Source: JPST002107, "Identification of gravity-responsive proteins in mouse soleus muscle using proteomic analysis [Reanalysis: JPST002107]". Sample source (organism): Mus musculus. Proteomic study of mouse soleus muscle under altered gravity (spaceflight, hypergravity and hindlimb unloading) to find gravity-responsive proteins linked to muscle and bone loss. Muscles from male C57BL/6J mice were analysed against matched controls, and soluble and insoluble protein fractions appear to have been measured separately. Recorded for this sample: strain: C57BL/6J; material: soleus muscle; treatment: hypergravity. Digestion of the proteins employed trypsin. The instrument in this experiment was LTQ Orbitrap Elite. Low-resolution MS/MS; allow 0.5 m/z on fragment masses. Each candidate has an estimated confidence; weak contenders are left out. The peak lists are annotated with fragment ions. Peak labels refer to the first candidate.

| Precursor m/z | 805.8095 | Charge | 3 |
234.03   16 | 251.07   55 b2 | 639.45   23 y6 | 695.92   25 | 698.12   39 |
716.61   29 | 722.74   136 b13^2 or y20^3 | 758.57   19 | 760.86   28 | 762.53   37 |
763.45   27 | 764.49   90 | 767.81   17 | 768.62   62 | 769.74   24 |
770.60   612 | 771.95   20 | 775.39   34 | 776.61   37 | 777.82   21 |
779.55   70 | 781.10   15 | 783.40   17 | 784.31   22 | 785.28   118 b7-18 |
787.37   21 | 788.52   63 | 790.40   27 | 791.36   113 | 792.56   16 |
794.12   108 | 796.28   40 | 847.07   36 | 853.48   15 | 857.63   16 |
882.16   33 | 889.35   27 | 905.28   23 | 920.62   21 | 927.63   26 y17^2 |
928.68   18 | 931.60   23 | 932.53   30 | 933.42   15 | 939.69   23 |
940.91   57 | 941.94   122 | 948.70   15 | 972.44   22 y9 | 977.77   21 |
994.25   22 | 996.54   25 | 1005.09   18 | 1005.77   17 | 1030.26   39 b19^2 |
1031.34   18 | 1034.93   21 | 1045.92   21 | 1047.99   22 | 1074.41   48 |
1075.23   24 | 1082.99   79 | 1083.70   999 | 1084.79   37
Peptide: IHPVDKLTIQGLKDFAPGKPLK
Conf.: 90%
Mass error: +0.7 ppm | Backbone bonds with an ion: 5 of 21 | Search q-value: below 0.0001 | Protein's organism: Mus musculus